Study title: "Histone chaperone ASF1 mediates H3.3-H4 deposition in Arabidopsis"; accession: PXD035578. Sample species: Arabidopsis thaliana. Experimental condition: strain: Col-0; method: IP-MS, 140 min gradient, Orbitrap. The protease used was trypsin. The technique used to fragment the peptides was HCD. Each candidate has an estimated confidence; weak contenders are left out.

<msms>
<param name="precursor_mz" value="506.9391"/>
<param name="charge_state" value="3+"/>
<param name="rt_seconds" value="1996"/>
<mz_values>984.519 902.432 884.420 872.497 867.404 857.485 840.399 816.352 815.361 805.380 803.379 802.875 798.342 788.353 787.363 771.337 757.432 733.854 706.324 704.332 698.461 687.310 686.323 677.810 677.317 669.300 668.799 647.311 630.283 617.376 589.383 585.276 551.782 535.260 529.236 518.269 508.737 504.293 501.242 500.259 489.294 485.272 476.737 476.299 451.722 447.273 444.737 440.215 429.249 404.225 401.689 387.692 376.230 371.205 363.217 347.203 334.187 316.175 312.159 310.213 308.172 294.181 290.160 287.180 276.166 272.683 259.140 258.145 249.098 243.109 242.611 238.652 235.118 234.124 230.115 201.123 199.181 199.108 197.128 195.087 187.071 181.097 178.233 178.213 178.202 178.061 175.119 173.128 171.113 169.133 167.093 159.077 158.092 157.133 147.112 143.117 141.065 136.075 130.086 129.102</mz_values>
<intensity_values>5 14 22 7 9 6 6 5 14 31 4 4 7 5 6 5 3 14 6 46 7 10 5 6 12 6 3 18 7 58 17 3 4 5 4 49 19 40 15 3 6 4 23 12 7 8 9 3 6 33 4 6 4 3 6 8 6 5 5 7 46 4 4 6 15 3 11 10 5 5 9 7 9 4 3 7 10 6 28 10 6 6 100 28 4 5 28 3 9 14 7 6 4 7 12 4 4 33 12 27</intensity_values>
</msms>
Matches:
#1 IGHPVLPTGENGATR, probability 99%
Modifications: none
Formula: C65H107N21O21
Theoretical neutral mass: 1517.7950 Da
Precursor error: +0.3 ppm
Backbone bonds with an ion: 12 of 14
Termini: one end was not made by the enzyme
Residues the ladder does not order: I1-G2, P4-V5
Peak annotations: 141.065 = int TG-H2O, 143.117 = a2, 158.092 = y1-NH3, 159.077 = int TG, 167.093 = int GH-CO, 169.133 = int PV-CO, 171.113 = b2, 175.119 = y1, 181.097 = int PT-H2O, 187.071 = int GE, 195.087 = int GH, 197.128 = int PV, 199.108 = int PT, 230.115 = int GAT, 235.118 = int HP, 243.109 = int NGA, 259.140 = y2-NH3, 276.166 = y2, 290.160 = b3-H2O, 308.172 = b3, 310.213 = int PVL, 334.187 = int HPV, 347.203 = y3, 404.225 = y4, 447.273 = int HPVL, 451.722 = y9^2+, 476.299 = a5, 500.259 = y5-H2O, 501.242 = y5-NH3, 504.293 = b5, 518.269 = y5, 589.383 = a6, 617.376 = b6, 630.283 = y6-NH3, 647.311 = y6, 686.323 = y7-H2O, 687.310 = y7-NH3, 704.332 = y7, 787.363 = y8-H2O, 788.353 = y8-NH3, 805.380 = y8, 872.497 = b9, 884.420 = y9-H2O, 902.432 = y9